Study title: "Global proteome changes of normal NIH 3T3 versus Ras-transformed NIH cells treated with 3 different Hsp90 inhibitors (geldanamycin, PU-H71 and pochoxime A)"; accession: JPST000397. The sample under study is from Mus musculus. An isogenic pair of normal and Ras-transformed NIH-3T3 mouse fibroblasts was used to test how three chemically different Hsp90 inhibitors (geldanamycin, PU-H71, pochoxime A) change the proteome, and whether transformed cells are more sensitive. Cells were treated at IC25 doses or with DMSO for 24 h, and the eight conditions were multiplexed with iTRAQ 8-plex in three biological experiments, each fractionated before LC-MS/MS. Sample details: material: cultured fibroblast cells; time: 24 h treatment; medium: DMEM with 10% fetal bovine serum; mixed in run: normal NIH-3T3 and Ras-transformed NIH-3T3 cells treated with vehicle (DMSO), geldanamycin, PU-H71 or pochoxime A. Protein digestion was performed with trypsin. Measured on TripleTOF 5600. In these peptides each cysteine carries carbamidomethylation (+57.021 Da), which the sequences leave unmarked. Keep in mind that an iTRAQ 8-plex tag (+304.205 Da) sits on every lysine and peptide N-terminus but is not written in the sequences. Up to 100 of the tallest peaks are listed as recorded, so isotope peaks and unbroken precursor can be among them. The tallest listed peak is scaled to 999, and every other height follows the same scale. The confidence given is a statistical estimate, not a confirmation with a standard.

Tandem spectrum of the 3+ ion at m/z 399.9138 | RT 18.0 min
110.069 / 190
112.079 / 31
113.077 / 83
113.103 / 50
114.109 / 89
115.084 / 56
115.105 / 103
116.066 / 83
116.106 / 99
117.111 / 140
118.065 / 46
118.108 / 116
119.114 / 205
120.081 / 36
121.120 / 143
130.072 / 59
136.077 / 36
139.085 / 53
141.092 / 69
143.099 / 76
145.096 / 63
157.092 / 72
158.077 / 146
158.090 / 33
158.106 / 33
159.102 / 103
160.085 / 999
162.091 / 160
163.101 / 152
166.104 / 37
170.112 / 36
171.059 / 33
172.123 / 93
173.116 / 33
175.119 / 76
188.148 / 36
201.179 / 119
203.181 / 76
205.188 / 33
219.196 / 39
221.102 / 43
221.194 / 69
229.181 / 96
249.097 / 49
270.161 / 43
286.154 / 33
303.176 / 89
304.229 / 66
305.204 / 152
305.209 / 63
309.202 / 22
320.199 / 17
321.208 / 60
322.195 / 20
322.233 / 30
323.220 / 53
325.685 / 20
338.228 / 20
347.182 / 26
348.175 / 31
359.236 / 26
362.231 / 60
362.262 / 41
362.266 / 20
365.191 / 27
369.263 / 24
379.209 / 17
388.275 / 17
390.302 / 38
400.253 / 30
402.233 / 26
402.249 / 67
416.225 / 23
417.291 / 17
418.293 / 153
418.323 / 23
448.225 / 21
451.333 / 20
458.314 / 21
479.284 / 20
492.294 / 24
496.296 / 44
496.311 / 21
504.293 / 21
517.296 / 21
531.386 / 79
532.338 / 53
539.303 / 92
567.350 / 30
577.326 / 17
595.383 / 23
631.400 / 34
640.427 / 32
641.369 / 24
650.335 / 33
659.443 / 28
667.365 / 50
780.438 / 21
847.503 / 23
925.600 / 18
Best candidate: ILQHVQR
Confidence in the match: 90%
Modified residues: only the fixed ones
Elemental formula: C46[13C]7H92N17[15N]O13
Precursor error: -8.4 ppm
Intensity explained: 30%
Cleavages seen: 6 of 6
Order taken from the database: none
Peaks accounted for: 175.119 [y1]; 303.176 [y2]; 402.249 [y3]; 539.303 [y4]; 270.161 [y4^2]; 667.365 [y5]; 780.438 [y6]; 418.293 [b1]; 531.386 [b2]; 659.443 [b3]; 158.090 [y1-NH3]; 286.154 [y2-NH3]; 650.335 [y5-NH3]; 390.302 [a1]; 110.069 [Imm-H]; 113.103 [reporter]; 114.109 [reporter]; 115.105 [reporter]; 116.106 [reporter]; 117.111 [reporter]; 118.108 [reporter]; 119.114 [reporter]; 121.120 [reporter]